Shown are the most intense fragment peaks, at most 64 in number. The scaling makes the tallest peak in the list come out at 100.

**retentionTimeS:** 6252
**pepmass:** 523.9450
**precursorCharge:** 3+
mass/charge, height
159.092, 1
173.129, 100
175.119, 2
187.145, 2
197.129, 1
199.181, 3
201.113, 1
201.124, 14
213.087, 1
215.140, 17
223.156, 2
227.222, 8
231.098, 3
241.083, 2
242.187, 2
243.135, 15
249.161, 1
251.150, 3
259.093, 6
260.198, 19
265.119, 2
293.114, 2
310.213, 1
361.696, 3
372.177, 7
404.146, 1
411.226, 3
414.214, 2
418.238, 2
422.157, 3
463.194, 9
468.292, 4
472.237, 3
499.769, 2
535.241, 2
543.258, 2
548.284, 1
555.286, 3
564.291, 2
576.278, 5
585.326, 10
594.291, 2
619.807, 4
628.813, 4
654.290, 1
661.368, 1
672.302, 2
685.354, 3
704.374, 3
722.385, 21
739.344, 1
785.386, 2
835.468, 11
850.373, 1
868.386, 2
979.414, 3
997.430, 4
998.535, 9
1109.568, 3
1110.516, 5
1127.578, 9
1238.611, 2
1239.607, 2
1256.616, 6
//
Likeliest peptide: SIIEEYLHIN[Ammonia-loss]DLK
Estimated probability: 0.70
Neutral mass: 1568.813 Da
Explained peaks: 173.129 -> a2, 201.124 -> b2, 215.140 -> int(IE-CO), 223.156 -> int(LH-CO), 231.098 -> int(EE-CO), 241.083 -> int(EE-H2O), 242.187 -> y2-H2O, 243.135 -> int(IE), 251.150 -> int(LH), 259.093 -> int(EE), 260.198 -> y2, 265.119 -> int(EY-CO), 293.114 -> int(EY), 361.696 -> y6²⁺, 372.177 -> int(IEE), 404.146 -> int(EEY-H2O), 414.214 -> int(YLH), 418.238 -> y7²⁺, 422.157 -> int(EEY), 463.194 -> int(HIN[Ammonia-loss]D), 472.237 -> y4, 499.769 -> y8²⁺, 535.241 -> int(IEEY), 543.258 -> int(EYLH), 555.286 -> y9-H2O²⁺, 564.291 -> y9²⁺, 585.326 -> y5, 619.807 -> y10-H2O²⁺, 628.813 -> y10²⁺, 685.354 -> y11²⁺, 704.374 -> y6-H2O, 722.385 -> y6, 835.468 -> y7, 998.535 -> y8, 1109.568 -> y9-H2O, 1127.578 -> y9, 1238.611 -> y10-H2O, 1239.607 -> y10-H2O 13C, 1256.616 -> y10

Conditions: In terms of species, the sample is from Danio rerio. Cleaved with trypsin. The data were collected using HCD fragmentation.